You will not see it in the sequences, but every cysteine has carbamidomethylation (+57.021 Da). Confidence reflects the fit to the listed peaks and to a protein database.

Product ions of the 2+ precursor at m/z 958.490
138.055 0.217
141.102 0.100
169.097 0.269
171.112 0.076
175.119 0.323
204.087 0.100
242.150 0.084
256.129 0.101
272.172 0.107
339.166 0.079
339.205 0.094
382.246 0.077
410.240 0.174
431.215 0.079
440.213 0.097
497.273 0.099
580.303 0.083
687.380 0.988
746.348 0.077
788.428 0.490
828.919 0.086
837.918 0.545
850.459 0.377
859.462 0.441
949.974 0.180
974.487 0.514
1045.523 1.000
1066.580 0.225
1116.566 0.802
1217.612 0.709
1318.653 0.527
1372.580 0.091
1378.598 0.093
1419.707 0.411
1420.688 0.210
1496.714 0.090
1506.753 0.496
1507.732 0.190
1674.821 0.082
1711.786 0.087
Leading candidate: LGAPASTTTAADATPSGSLAR (prob. 99%)
PTMs: none | Molecular formula: C79H134N24O31 | Theoretical neutral mass: 1914.9647 Da | From protein: Coronin-1B (CORO1B, Q9BR76) | Position in protein: 426-446 | Taxon: Homo sapiens | Measured neutral mass: 1914.965 Da | Order taken from the database: L1-G2, P15-A20
Fragment assignments:
141.102: internal-AP-CO
169.097: internal-AP
171.112: b2
175.119: y1
242.150: b3
256.129: internal-PAS
339.205: b4
382.246: a5
410.240: b5
497.273: b6
580.303: b7-H2O
687.380: y7
788.428: y8
828.919: y18-H2O++
837.918: y18++
859.462: y9
949.974: parent-NH3++
974.487: y10
1045.523: y11
1116.566: y12
1217.612: y13
1318.653: y14
1419.707: y15
1506.753: y16
1674.821: y18

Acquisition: The origin of the sample is Homo sapiens. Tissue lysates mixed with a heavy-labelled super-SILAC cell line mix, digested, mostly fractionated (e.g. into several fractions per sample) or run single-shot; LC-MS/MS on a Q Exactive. Experimental condition: strain: MCF7; material: cell line. Precursor fragmentation: HCD.